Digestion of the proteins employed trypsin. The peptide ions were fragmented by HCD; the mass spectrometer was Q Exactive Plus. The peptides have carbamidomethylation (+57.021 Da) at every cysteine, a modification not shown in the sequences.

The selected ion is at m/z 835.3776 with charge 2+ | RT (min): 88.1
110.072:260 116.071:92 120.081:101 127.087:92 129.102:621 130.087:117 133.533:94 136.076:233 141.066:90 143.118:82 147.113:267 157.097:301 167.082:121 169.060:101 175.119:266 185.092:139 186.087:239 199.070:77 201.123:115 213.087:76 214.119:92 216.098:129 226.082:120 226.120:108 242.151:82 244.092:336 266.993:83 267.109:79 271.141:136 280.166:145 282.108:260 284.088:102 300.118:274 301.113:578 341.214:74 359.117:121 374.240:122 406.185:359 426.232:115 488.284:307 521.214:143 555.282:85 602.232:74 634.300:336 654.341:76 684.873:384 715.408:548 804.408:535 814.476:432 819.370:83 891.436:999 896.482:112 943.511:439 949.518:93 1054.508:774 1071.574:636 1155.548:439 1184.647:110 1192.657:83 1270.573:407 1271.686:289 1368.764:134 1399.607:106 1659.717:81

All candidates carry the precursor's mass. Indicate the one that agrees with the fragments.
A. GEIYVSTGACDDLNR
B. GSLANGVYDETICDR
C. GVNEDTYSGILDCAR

C - GVNEDTYSGILDCAR.

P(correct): 99%
Identified fragments: 891.44 (y8); 1054.51 (y9); 129.10 (a2); 804.41 (y7); 1155.55 (y10); 1270.57 (y11); 406.19 (y3); 634.30 (y5); 157.10 (b2); 175.12 (y1); 136.08 (immonium Y); 521.21 (y4); 271.14 (b3); 359.12 (NED internal); 1399.61 (y12)